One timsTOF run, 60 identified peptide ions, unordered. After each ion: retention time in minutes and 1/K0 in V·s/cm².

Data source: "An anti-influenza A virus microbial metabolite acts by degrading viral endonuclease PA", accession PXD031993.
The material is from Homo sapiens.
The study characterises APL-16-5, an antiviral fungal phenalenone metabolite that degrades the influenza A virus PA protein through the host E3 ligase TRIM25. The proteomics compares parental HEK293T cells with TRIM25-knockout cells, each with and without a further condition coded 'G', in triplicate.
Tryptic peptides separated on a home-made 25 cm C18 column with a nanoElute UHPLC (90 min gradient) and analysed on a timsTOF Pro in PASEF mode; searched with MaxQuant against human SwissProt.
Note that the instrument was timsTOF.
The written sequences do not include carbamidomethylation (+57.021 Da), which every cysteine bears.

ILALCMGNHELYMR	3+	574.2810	54.3	0.862
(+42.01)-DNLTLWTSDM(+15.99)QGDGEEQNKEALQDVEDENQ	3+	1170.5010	55.2	1.091
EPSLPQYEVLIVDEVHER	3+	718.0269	70.4	0.960
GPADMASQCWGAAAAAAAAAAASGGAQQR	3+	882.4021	70.4	1.165
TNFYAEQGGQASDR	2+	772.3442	16.3	1.033
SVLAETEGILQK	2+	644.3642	49.3	0.966
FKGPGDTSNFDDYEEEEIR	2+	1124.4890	39.7	1.189
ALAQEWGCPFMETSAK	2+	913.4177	58.0	1.127
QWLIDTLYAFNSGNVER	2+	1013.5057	83.0	1.187
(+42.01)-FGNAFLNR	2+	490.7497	37.5	0.841
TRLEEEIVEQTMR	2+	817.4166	42.5	1.064
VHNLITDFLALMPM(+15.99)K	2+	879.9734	86.8	1.117
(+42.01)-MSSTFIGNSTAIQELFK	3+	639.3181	73.5	0.821
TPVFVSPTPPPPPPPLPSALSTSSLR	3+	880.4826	76.8	0.977
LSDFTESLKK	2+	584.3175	24.1	0.920
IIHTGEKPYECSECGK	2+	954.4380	8.5	1.128
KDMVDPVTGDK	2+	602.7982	13.9	0.892
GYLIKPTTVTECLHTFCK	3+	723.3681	50.3	0.994
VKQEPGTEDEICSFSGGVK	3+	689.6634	31.0	0.877
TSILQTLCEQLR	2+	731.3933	72.6	0.992
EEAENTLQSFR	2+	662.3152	29.2	0.945
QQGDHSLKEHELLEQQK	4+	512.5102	11.0	0.850
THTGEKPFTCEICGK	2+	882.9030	15.1	1.084
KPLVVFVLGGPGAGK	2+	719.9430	55.7	0.990
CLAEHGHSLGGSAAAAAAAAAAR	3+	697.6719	26.1	1.047
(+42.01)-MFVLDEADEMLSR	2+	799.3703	82.1	1.047
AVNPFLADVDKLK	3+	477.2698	56.3	0.827
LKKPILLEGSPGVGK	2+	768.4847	26.8	1.084
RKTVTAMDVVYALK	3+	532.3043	44.9	0.880
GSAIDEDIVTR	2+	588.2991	28.7	0.901
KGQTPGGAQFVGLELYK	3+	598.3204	49.1	0.924
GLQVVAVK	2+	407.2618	27.1	0.787
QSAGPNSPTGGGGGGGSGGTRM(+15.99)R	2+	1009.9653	26.4	1.169
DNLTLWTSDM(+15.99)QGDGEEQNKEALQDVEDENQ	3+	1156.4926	57.5	1.100
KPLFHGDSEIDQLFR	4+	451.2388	51.3	0.803
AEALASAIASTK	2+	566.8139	30.2	0.935
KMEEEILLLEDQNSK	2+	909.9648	47.5	1.128
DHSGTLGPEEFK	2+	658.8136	23.7	0.942
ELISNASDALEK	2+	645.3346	33.2	0.958
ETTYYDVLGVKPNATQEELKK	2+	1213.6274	42.0	1.291
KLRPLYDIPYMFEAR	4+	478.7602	63.6	0.839
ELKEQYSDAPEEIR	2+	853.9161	23.3	1.064
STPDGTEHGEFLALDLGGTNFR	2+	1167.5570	64.2	1.268
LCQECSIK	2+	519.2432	9.6	0.877
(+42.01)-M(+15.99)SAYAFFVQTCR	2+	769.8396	60.0	1.033
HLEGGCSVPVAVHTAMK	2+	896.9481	24.4	1.155
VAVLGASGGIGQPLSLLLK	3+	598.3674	74.6	0.844
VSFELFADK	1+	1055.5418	57.9	1.268
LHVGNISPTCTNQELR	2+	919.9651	29.9	1.122
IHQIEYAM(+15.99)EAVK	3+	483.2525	21.6	0.789
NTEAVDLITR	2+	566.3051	34.5	0.883
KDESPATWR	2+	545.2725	11.4	0.866
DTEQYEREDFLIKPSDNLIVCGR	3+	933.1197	57.1	1.020
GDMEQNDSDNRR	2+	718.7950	6.4	0.962
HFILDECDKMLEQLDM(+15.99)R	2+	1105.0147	59.2	1.229
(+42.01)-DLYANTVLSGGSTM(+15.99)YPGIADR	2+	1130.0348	59.6	1.257
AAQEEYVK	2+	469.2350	8.7	0.819
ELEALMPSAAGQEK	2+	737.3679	40.7	1.022
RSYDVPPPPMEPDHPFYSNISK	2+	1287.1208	44.5	1.309
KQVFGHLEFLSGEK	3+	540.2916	40.7	0.880